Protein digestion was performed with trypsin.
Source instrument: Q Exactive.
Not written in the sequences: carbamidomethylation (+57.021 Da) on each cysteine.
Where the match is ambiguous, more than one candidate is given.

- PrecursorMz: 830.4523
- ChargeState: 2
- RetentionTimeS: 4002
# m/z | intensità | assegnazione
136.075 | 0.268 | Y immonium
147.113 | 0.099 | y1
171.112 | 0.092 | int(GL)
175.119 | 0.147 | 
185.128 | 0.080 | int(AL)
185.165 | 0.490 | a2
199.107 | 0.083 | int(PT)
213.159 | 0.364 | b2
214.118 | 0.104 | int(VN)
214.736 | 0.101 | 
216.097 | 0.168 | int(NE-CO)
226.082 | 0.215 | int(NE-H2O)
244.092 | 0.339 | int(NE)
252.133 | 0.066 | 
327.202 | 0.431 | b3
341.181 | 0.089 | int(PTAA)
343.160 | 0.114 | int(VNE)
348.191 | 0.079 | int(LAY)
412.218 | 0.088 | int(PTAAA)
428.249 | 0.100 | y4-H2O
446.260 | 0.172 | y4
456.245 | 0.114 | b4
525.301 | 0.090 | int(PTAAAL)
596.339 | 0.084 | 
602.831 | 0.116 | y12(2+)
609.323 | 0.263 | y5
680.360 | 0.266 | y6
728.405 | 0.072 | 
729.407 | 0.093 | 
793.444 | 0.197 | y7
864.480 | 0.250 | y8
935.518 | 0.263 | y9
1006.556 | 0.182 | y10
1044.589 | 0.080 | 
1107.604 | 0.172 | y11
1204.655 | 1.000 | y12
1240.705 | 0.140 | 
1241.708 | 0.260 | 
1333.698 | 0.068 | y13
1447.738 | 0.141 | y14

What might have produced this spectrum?
  IVNEPTAAALAYGLEK | 0.99

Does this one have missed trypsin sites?
None.

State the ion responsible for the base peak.
The signal at m/z 1204.655 is annotated y12: the last 12 residues (PTAAALAYGLEK), charge 1+.

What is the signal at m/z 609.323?
At m/z 609.323 the ion is y5, which denotes the last 5 residues (YGLEK), charge 1+.

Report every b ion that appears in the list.
b2, b3 and b4.